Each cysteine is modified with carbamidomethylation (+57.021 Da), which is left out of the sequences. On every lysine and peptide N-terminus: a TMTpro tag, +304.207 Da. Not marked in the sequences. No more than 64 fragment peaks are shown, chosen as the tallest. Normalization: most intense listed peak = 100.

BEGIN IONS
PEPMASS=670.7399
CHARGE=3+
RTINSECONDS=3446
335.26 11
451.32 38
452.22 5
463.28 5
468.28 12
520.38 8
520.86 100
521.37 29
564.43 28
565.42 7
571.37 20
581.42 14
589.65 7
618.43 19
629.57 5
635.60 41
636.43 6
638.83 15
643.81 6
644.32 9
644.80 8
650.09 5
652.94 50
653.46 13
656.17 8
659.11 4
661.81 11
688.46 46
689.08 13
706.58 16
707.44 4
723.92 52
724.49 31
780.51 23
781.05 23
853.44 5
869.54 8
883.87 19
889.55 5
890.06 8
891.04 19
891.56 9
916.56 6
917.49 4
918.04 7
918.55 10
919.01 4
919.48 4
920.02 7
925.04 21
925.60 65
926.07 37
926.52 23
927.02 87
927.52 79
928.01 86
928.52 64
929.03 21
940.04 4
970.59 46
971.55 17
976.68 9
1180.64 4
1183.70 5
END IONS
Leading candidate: SKTDTYAAIK, high, 99%
Elemental formula: C72[13C]21H155N15[15N]6O26
Calculated mass: 2009.1979 Da
Error: -0.0 ppm
Intensity explained: 44%
Bond coverage: 7 of 9
Source protein: Glucose-6-phosphate 1-dehydrogenase (zwf, A0A291Q587)
Organism: Streptomyces formicae
Residues whose order the peaks leave open: S1-T3
Marked peaks:
- 520.86: b4++
- 925.60: b3
- 723.92: b8++
- 652.94: b6++
- 688.46: b7++ or y4-H2O
- 970.59: y6
- 635.60: y3
- 451.32: y1
- 564.43: y2
- 780.51: b9++
- 571.37: b5++
- 618.43: y3-NH3
- 971.55: y6 M+1
- 706.58: y4
- 644.32: b6-NH3++ or b6-H2O++
- 869.54: y5
- 565.42: y2 M+1
- 636.43: y3 M+1
- 452.22: y1 M+1
- 463.28: b3++
- 707.44: y4 M+1

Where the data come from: Species sampled: Streptomyces formicae. Sample details: material: whole-cell biomass; medium: SFM agar; time: 5 days growth. The protease used was trypsin. How were the spectra acquired? On Orbitrap Eclipse, using CID. Fragment m/z values are accurate only to about 0.5.